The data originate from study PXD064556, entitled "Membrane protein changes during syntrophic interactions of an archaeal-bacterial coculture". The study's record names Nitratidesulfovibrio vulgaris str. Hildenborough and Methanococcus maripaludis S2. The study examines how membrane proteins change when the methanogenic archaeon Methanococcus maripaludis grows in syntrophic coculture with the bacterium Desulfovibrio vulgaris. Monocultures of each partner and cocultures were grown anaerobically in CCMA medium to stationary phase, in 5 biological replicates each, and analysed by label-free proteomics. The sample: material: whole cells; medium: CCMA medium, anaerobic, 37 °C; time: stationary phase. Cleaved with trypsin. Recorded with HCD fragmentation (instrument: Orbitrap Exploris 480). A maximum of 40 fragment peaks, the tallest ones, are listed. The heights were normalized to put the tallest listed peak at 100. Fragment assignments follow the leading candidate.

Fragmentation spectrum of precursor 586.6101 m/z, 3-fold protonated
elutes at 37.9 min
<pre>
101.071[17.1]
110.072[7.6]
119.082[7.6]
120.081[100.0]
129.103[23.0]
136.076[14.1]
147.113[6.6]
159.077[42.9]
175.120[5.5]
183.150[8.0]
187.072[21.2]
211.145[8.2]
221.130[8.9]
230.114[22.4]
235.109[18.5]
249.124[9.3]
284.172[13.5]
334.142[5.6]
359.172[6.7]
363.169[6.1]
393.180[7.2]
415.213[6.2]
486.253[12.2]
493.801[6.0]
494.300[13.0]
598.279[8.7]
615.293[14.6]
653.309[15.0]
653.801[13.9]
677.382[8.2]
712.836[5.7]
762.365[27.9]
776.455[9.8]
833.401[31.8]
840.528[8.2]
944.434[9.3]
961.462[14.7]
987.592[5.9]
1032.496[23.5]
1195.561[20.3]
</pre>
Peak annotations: 120.081 immonium F | 159.077 a2 | 833.401 y7 | 762.365 y6 | 1032.496 y9 | 129.103 y1-18 | 230.114 int. TQ | 187.072 b2 | 1195.561 y10 | 235.109 int. YA | 101.071 immonium Q | 653.309 y11-18^2+ | 961.462 y8 | 615.293 y5 | 136.076 immonium Y | 653.801 y11-17^2+ | 284.172 y2 | 486.253 y4 | 249.124 int. FT | 944.434 y8-17 | 221.130 int. FT-28 | 598.279 y10^2+ | 110.072 immonium H | 393.180 int. TQY | 147.113 y1 | 415.213 y3 | 363.169 int. QYA | 712.836 y12^2+ | 334.142 b3
Best candidate: DAFTQYAQAFEAMHK
How sure: 0.99
Calculated mass: 1756.7879 Da | Precursor mass error: +11.7 ppm | Explained intensity: 86% | Residues the ladder does not order: D1-A2, T4-Q5